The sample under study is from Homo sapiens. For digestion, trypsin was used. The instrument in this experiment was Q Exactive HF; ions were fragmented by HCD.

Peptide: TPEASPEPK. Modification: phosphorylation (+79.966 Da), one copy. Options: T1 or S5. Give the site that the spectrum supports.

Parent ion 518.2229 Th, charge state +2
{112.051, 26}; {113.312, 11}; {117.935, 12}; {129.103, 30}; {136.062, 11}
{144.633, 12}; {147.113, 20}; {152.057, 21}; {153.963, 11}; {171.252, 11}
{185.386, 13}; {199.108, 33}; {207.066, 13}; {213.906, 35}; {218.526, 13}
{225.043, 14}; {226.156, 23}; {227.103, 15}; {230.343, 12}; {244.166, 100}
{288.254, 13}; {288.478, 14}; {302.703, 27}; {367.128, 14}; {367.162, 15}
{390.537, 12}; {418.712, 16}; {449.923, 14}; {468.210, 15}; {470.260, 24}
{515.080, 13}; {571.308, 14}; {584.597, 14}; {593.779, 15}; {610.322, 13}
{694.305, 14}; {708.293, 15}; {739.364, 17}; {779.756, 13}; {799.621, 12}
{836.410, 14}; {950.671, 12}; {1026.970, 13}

Answer: S5 (TPEAS[Phospho]PEPK). On the basis of b2 at 199.108 and y6 at 708.293, the site that fits is S5, not T1.

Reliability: 0.99
Assigned peaks: 244.166 -> y2, 199.108 -> b2, 129.103 -> y1-H2O, 470.260 -> y4, 226.156 -> y2-H2O, 147.113 -> y1, 739.364 -> y7-H3PO4, 418.712 -> y8-H3PO4²⁺, 708.293 -> y6, 468.210 -> b5-H3PO4, 836.410 -> y8-H3PO4, 694.305 -> b7-H3PO4, 610.322 -> y6-H3PO4